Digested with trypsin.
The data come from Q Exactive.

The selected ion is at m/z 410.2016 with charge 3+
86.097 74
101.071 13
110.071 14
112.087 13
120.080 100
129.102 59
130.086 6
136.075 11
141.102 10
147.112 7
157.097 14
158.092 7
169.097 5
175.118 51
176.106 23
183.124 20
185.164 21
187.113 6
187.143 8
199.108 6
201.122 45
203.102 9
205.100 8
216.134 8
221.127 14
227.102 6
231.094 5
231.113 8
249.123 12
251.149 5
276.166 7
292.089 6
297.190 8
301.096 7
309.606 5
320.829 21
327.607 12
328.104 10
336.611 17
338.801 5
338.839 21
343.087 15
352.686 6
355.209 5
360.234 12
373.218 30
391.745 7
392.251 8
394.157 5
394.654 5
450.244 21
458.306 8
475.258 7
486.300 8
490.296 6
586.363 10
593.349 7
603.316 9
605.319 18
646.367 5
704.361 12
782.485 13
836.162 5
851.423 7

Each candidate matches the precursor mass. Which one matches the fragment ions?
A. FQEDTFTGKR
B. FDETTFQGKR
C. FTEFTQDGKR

FTEFTQDGKR, candidate C.

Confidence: 0.99
Ions assigned: 101.071 = Q immonium; 112.087 = R-NH3 immonium; 120.080 = F immonium; 158.092 = y(1)-NH3; 175.118 = y(1); 221.127 = a(2); 231.113 = b(2)-H2O; 249.123 = b(2); 352.686 = y(6)^2; 360.234 = y(3); 475.258 = y(4); 603.316 = y(5); 704.361 = y(6); 851.423 = y(7)